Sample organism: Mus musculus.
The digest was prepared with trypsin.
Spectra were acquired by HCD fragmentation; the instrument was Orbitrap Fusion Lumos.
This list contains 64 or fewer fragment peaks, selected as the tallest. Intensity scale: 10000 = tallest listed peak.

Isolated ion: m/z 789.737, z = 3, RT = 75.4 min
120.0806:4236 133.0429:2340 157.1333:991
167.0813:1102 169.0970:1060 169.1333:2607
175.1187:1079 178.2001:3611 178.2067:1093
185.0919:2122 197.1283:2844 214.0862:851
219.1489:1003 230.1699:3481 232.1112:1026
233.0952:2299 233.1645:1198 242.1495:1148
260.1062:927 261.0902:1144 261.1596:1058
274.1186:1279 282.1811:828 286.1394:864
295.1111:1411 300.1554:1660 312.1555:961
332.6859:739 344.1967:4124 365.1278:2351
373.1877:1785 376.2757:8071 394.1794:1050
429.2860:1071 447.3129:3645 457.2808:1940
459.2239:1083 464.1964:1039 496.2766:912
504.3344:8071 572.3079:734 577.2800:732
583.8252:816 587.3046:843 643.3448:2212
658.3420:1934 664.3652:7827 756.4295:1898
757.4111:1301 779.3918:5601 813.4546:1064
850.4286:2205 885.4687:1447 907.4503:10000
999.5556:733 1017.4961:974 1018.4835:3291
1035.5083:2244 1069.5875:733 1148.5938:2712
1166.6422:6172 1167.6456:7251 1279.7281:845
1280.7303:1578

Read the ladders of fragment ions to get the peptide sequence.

Given a precursor m/z of 789.737 and a charge of 3+, the neutral mass equals 2366.189 Da.

y series, C-terminal end first, starting from the mass of water plus a proton (19.018):
y1 376.2757: +357.2579 = K(+229.16)
y2 447.3129: +71.0372 = A
y3 504.3344: +57.0215 = G
y4 664.3652: +160.0308 = C(+57.02)
y5 779.3918: +115.0266 = D
y6 850.4286: +71.0368 = A
y7 907.4503: +57.0217 = G
y8 1035.5083: +128.0580 = Q
y9 1148.5938: +113.0855 = L/I
Between the last y ion and the whole peptide (MH+): 1218.60 = a gap (residues unknown)

b ladder from the N-terminus, baseline proton = 1.007:
b? 300.1554: +299.1481 = a gap that fits L/I + W (order open)
b? 496.2766: +196.1212 = a gap that fits P + V (order open)
b? 643.3448: +147.0682 = F
b? 756.4295: +113.0847 = L/I
b? 813.4546: +57.0251 = G

Across the two ladders, b 813.4546 to the complement of y 1148.5938: 406.16 = a gap (residues unknown)

Putting the steps together: (299.1481 Da)(196.1212 Da)FLG(406.16 Da)LQGADC(cam)GAK(tmt). This is not a full sequence. Mass does not tell L from I, so L stands for either.

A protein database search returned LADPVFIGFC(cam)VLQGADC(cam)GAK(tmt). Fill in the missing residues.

299.1481 = LAD (calculated 299.148)
196.1212 = PV (calculated 196.121)
406.16 = FC(cam)V (calculated 406.167)
Its calculated mass is 2366.197 Da, and the precursor gives 2366.189.

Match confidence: 0.99
Fragment assignments: 120.08 Imm-F, 133.04 Imm-C(cam), 157.13 a2+, 169.13 PV-CO internal, 197.13 PV internal, 230.17 cleaved tag, 232.11 C(cam)V-CO internal, 233.16 FI-CO internal, 242.15 LQ internal, 260.11 C(cam)V internal, 261.16 FI internal, 300.16 b3+, 312.16 DPV internal, 332.69 y4++, 344.20 PVF internal, 365.13 GFC(cam) internal, 373.19 C(cam)VL internal, 376.28 y1+, 447.31 y2+, 457.28 PVFI internal, 459.22 DPVF internal, 464.20 GFC(cam)V internal, 496.28 b5+, 504.33 y3+, 643.34 b6+, 664.37 y4+, 756.43 b7+, 779.39 y5+, 813.45 b8+, 850.43 y6+, 907.45 y7+, 1017.50 y8-H2O+, 1018.48 y8-NH3+, 1035.51 y8+, 1148.59 y9+